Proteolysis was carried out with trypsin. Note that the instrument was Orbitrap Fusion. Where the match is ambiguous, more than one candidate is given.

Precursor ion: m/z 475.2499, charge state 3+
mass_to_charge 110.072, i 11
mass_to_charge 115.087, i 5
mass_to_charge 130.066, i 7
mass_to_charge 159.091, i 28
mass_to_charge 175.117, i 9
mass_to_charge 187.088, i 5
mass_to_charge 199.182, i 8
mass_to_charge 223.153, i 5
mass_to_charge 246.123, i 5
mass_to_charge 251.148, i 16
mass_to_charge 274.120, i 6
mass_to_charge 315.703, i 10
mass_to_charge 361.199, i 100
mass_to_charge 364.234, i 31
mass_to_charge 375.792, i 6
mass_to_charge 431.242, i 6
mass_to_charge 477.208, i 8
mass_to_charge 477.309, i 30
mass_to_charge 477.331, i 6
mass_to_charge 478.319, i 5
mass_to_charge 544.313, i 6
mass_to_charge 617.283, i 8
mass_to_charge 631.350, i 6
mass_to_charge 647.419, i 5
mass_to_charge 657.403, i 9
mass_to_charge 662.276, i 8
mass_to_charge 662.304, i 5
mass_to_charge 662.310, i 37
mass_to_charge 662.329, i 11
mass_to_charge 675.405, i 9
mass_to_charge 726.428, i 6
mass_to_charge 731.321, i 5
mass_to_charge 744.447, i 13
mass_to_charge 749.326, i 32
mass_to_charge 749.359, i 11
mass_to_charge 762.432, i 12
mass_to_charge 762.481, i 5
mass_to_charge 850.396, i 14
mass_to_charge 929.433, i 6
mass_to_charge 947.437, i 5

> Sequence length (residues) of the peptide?
It has 11 residues.

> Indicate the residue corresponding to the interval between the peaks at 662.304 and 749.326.
A gap of 87.022 fits serine (S), residue mass 87.032.

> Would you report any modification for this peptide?
None.

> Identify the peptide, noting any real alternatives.
LLHLPTSWDWR
P(correct): 99%
Also possible: nothing close

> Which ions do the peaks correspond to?
| m/z | ion |
|---|---|
| 361.199 | y2 |
| 749.326 | y5 |
| 364.234 | b3 |
| 477.309 | b4 |
| 159.091 | immonium W |
| 251.148 | int LH |
| 850.396 | y6 |
| 744.447 | b7-18 |
| 110.072 | immonium H |
| 175.117 | y1 |
| 657.403 | b6-18 |
| 199.182 | a2 |
| 274.120 | int SW |
| 929.433 | y7-18 |
| 731.321 | y5-18 |
| 947.437 | y7 |
| 662.304 | y4 |
| 223.153 | int LH-28 |
| 246.123 | int SW-28 |